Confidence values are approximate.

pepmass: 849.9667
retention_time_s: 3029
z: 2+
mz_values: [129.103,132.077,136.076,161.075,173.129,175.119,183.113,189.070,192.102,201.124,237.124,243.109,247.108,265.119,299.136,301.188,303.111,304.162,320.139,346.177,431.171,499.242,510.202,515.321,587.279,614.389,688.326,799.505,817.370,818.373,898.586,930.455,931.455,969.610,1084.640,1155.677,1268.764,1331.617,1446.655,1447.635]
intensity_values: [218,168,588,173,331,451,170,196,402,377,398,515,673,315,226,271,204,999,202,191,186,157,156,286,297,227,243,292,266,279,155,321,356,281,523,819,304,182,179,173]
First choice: GMNQLADAVK(cam)VTLGPK
Reliability: 90%
Molecular formula: C73H127N21O23S; Calculated monoisotopic mass: 1697.9134 Da; Precursor mass error: +3.2 ppm; Share of listed intensity explained: 32%; Cleavages seen: 11 of 15; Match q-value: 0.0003; Protein: Chaperonin GroEL (groL, A0ABY6I7C9); Measured neutral mass: 1697.919 Da; Residues whose order the peaks leave open: G1-M2, T12-L13, G14-K16
Ions assigned: y1-H2O (129.10), a2 (161.08), b2 (189.07), y3 (301.19), b3 (303.11), b4 (431.17), y5 (515.32), y6 (614.39), y7 (799.51), y8 (898.59), y9 (969.61), y10 (1084.64), y11 (1155.68), y12 (1268.76)

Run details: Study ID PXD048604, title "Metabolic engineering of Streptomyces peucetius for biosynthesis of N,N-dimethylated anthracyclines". Derived from Streptomyces peucetius subsp. caesius. Proteolysis: trypsin. The spectra come from Q Exactive HF, and fragmentation was by HCD.